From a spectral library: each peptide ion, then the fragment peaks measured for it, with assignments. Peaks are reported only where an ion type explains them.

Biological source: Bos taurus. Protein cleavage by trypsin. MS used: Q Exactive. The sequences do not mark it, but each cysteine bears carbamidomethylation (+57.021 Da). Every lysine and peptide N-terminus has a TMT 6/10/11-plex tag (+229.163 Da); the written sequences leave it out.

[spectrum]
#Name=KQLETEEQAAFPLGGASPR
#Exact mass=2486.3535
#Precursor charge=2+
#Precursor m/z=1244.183
	112.087=7% imm. R-NH3
	175.119=16% y1
	230.170=100% tag ion
	255.145=27% y2-NH3
	272.171=22% y2
	342.176=8% y3-NH3
	359.205=10% y3
	396.224=5% internal-PLGGA
	483.255=10% internal-PLGGAS
	487.262=7% y5
	544.282=14% y6
	559.432=18% a1
	587.427=45% b1
	687.490=8% a2
	715.487=28% b2
	737.394=11% y8-NH3
	754.420=50% y8
	758.424=18% b9^2
	793.943=19% b10^2
	800.576=7% a3
	828.571=13% b3
	867.476=10% b11^2
	901.487=17% y9
	929.621=6% a4
	957.611=23% b4
	972.520=13% y10
	1043.559=11% y11
	1058.657=6% b5
	1171.622=20% y12
	1187.707=12% b6
	1235.679=33% prec-NH3^2
	1300.663=17% y13
	1316.748=14% b7
	1429.708=11% y14
	1444.808=12% b8
	1515.832=13% b9
	1530.749=18% y15
	1586.881=15% b10
	1659.799=8% y16
	1733.951=14% b11
Est. probability: 0.99

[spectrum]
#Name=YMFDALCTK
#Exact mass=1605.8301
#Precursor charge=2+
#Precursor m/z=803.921
	104.053=3% imm. M
	120.081=27% imm. F
	133.043=2% imm. C(cam)
	136.076=18% imm. Y
	230.170=100% tag ion
	365.239=9% a1
	376.275=22% y1
	393.233=19% b1
	477.323=9% y2
	496.279=3% a2
	524.275=8% b2
	637.354=10% y3
	643.344=3% a3
	671.341=3% b3
	750.438=5% y4
	786.368=20% b4
	821.474=11% y5
	857.405=8% b5
	936.500=5% y6
	970.490=4% b6
	1083.565=4% y7
	1130.529=2% b7
	1214.610=4% y8
Est. probability: 0.99